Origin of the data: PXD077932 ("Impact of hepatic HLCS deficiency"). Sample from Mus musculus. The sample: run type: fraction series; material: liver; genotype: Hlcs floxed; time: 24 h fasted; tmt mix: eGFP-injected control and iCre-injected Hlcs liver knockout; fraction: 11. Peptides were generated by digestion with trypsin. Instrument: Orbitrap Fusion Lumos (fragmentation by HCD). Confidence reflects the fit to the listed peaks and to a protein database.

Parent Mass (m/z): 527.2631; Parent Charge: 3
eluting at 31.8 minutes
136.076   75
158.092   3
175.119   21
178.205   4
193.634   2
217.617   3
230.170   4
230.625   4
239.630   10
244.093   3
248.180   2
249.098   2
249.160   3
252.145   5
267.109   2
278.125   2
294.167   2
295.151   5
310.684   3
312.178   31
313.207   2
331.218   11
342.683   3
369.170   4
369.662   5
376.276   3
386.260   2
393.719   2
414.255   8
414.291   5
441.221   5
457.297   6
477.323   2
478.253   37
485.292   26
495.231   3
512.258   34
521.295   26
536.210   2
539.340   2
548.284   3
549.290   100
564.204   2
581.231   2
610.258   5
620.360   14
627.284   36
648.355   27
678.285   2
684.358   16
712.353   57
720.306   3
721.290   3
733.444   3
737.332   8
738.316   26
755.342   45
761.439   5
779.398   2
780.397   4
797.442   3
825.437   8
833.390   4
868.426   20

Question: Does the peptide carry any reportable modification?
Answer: Yes. Modification entry: a TMT 6/10/11-plex tag on the N-terminus and oxidation on M2.

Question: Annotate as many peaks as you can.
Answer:
- 175.119: y1 +R
- 312.178: y2 +H
- 441.221: y3 +E
- 512.258: y4 +A
- 627.284: y5 +D
- 755.342: y6 +Q
- 868.426: y7 +I
- 331.218: b1 +[TMT6plex]-T
- 478.253: b2 +M[Oxidation]
- 549.290: b3 +A
- 712.353: b4 +Y
- 825.437: b5 +I
- 158.092: y1-NH3
- 294.167: y2-H2O
- 295.151: y2-NH3
- 495.231: y4-NH3
- 610.258: y5-NH3
- 737.332: y6-H2O
- 738.316: y6-NH3
- 369.170: y6-H2O++
- 369.662: y6-NH3++
- 414.255: b2-CH4SO
- 485.292: b3-CH4SO
- 648.355: b4-CH4SO
- 761.439: b5-CH4SO
- 521.295: a3
- 684.358: a4
- 797.442: a5
- 244.093: internal-QD
- 249.098: internal-EH-H2O
- 267.109: internal-EH
- 136.076: immonium Y
- 230.170: cleaved tag

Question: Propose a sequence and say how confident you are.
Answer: [TMT6plex]-TM[Oxidation]AYIQDAEHR, probability 99%